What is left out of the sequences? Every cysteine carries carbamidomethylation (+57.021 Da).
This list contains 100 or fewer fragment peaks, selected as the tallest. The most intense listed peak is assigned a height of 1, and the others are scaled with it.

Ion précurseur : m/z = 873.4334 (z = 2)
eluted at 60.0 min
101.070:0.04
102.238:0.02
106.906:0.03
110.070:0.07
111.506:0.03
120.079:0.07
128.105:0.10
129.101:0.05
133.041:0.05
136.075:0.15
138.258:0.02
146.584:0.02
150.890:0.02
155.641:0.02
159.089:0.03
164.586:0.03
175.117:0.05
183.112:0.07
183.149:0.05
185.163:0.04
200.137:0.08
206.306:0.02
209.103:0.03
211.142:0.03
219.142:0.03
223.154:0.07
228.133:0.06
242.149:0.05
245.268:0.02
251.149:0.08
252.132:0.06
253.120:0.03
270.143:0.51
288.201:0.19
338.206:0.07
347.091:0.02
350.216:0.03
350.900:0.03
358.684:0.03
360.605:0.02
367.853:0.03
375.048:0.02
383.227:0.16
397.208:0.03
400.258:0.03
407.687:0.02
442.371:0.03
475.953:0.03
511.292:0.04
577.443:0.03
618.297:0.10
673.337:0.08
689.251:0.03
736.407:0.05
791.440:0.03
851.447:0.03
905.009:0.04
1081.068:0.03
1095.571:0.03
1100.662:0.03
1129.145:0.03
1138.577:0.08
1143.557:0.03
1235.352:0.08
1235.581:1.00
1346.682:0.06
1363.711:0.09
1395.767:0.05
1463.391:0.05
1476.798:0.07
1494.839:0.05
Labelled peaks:
mz,ion
175.12,y1
288.20,y2
1235.58,y11
618.30,y11++
270.14,b2
383.23,b3
511.29,b4
252.13,b2-H2O
253.12,b2-NH3
128.11,a1
242.15,a2
200.14,internal NI-CO
228.13,internal NI
101.07,immonium Q
136.08,immonium Y
Peptide call: [Acetyl]-LNIQPSEADYAVDIR (prob. 90%)
Monoisotopic mass: 1744.8632 Da; Precursor mass error: -6.3 ppm; Bond coverage: 5 of 14; From protein: UDP-glucose:glycoprotein glucosyltransferase 1 (UGGT1, Q9NYU2); Position in protein: 440-454; Measured neutral mass: 1744.852 Da

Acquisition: The sample is from Homo sapiens. The protein sample was treated with trypsin for digestion. Tandem mass spectra were obtained by HCD.